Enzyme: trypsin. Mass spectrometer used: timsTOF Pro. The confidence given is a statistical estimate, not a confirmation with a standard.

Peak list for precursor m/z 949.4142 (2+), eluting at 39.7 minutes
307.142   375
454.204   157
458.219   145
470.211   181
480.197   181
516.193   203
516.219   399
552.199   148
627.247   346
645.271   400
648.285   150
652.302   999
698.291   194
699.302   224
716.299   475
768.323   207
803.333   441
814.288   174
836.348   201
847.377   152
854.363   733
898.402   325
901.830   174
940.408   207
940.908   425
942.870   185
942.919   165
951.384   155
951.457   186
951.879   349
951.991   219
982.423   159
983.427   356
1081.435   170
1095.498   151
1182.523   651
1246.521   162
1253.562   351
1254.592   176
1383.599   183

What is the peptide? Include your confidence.
SLEDAEASLQSDPTFC[+57.0215]K - 99%

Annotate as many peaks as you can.
307.142 [y2+] | 454.204 [y3+] | 516.219 [b5+] | 627.247 [b6-H2O+] | 645.271 [b6+] | 652.302 [y5+] | 698.291 [b7-H2O+] | 716.299 [b7+] | 803.333 [b8+] | 836.348 [y7-H2O+] | 854.363 [y7+] | 898.402 [b9-H2O+] | 940.408 [parent-H2O++] | 940.908 [parent-NH3++] | 982.423 [y8+] | 1095.498 [y9+] | 1182.523 [y10+] | 1246.521 [b12+] | 1253.562 [y11+]